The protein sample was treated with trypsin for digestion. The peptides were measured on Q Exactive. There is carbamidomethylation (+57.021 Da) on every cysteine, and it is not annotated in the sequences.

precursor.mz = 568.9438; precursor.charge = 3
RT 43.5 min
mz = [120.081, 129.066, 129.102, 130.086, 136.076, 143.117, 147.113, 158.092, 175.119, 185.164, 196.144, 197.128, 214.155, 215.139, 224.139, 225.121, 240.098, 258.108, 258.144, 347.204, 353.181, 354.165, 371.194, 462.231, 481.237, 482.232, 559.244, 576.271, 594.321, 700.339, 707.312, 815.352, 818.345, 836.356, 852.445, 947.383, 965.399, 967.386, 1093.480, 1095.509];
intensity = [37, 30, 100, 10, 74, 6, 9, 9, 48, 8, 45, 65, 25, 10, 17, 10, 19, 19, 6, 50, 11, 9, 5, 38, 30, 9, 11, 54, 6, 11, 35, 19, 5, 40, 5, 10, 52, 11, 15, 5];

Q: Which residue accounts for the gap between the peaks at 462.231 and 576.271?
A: For a gap of 114.040, the match is asparagine (N), with residue mass 114.043.

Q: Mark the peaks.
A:
175.119  y1 +R
347.204  y3 +AT
462.231  y4 +D
576.271  y5 +N
707.312  y6 +M
354.165  y6^2+
836.356  y7 +E
965.399  y8 +E
1093.480  y9 +K
371.194  b3 +QIE
158.092  y1-17
559.244  y5-17
818.345  y7-18
947.383  y8-18
224.139  b2-18
225.121  b2-17
353.181  b3-18
481.237  b4-18
482.232  b4-17
594.321  b5-18
852.445  b7-17
214.155  a2
240.098  internal-EQ-18
258.108  internal-EQ
258.144  internal-KE

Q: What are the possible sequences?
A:
1. QIEQLKEEMNDATR	99%

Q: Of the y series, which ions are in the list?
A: y1, y3, y4, y5, y6, y7, y8 and y9.

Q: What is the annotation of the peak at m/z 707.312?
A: Peak at m/z 707.312, assigned y6: the last 6 residues (MNDATR), charge 1+.